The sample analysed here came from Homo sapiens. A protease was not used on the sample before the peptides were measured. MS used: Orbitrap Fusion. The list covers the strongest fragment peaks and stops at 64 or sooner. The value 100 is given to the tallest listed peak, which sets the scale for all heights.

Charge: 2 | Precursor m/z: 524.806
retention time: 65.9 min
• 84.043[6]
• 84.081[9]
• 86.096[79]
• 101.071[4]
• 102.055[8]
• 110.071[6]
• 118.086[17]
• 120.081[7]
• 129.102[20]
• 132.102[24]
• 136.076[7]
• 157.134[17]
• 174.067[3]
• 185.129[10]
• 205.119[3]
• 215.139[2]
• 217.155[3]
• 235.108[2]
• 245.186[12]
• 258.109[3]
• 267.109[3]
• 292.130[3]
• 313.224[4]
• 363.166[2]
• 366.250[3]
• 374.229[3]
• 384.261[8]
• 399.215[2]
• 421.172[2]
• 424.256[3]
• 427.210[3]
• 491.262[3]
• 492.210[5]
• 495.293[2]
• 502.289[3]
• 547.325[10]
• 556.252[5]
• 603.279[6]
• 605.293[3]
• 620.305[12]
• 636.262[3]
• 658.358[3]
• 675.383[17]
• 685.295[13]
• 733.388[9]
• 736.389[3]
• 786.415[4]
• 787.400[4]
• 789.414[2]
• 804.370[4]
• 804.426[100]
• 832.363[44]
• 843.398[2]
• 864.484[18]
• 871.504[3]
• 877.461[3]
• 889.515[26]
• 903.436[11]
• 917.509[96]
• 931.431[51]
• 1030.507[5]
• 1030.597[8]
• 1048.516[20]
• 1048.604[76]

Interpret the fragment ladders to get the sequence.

With m/z 524.806 and charge 2+, the precursor has a neutral mass of 1047.597 Da.

We read the y series from the C-terminus, starting from water plus a proton (19.018):
y1 132.102: +113.084 = L/I
y2 245.186: +113.084 = L/I
y3 374.229: +129.043 = E
y4 502.289: +128.060 = Q
y6 736.389: +234.100 = a gap, perhaps A + Y, or F + S, or H + P
y7 864.484: +128.095 = K
End of the y ladder to MH+: 184.12 = a gap, perhaps A + L/I

Stepping through the b ions from the N-terminus, beginning from a proton (1.007):
b2 185.129: +184.122 = a gap, perhaps A + L/I
b3 313.224: +128.095 = K
b4 384.261: +71.037 = A
b5 547.325: +163.064 = Y
b6 675.383: +128.058 = Q
b7 804.426: +129.043 = E
b8 917.509: +113.083 = L/I
Spacing between the final b ion and MH+ minus water: 113.09 = L/I

What the steps support is (184.122 Da)KAYQELL; they leave the rest open. I and L are not distinguished.

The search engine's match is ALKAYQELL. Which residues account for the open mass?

Gap 184.122 -> AL (184.121)
The whole peptide comes to 1047.596 Da, against 1047.597 measured.

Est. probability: 98%
Fragment matches: 84.043 (Imm-E-H2O); 84.081 (Imm-K-NH3); 86.096 (Imm-L/I); 101.071 (Imm-Q); 102.055 (Imm-E); 132.102 (y1); 136.076 (Imm-Y); 157.134 (a2); 185.129 (b2); 235.108 (int AY); 245.186 (y2); 258.109 (int QE); 292.130 (int YQ); 313.224 (b3); 363.166 (int AYQ); 366.250 (b4-H2O); 374.229 (y3); 384.261 (b4); 421.172 (int YQE); 491.262 (int KAYQ); 492.210 (int AYQE); 502.289 (y4); 547.325 (b5); 658.358 (b6-NH3); 675.383 (b6); 736.389 (y6); 786.415 (b7-H2O); 787.400 (b7-NH3); 804.426 (b7); 864.484 (y7); 889.515 (a8); 917.509 (b8); 1048.604 (prec)